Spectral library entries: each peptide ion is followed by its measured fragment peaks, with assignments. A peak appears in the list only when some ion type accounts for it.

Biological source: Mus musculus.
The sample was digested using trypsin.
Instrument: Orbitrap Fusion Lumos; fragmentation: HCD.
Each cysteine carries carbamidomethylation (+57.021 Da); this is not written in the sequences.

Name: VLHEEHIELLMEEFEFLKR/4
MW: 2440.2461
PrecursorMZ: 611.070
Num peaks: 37
175.118 29 y1
185.164 70 a2
213.159 23 b2
261.091 18 internal ME
267.110 18 internal HE
303.215 18 y2
373.185 19 b6^2
416.298 30 y3
420.243 30 y6^2
494.250 49 b8^2
533.215 17 internal HEEH
549.286 20 y8^2
550.793 74 b9^2
558.035 58 y17^4
558.285 70 y17^4 iso1
563.368 100 y4
586.305 16 y18^4
586.554 34 y18^4 iso1
586.800 17 y18^4 iso2
607.329 61 b10^2
614.810 43 y9^2
671.345 42 y10^2
692.407 81 y5
727.894 34 y11^2
737.379 36 b12^2
743.711 90 y17^3
745.368 58 b6
781.403 24 y18^3
792.411 50 y12^2
801.892 39 b13^2
839.479 78 y6
968.518 52 y7
987.493 23 b8
1097.571 55 y8
1100.573 25 b9
1213.658 23 b10
1228.604 43 y9
Match confidence: very high, 99%

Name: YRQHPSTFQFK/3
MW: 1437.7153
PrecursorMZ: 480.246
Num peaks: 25
129.102 33 y1-18
130.086 14 y1-17
136.075 9 immonium Y
147.113 17 y1
293.148 11 b4^2
294.182 12 y2
341.673 6 b5^2
376.184 5 b6-18^2
385.190 5 b6^2
405.212 6 y3-17
426.709 6 b7-18^2
427.722 37 y7^2
435.714 6 b7^2
448.233 7 b3
474.243 7 prec-18^3
474.573 11 prec-17^3
509.245 7 b8^2
557.296 36 a4
569.306 7 y4
573.280 14 b9^2
585.289 100 b4
670.362 21 y5
739.381 6 y6-18
757.390 39 y6
854.441 18 y7
Match confidence: very high, 99%

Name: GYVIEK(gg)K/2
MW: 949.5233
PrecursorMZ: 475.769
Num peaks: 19
129.102 16 y1-18
130.086 4 y1-17
136.075 27 immonium Y
147.113 4 y1
185.164 14 internal VI-28
193.097 100 a2
213.159 6 internal VI
221.091 61 b2
320.161 20 b3
354.178 6 internal EK(gg)-18
365.725 3 y5^2
371.239 4 y2-18
372.188 8 internal EK(gg)
389.250 34 y2
485.271 12 internal IEK(gg)
500.281 19 y3-18
518.292 40 y3
631.377 74 y4
730.442 43 y5
Match confidence: very high, 99%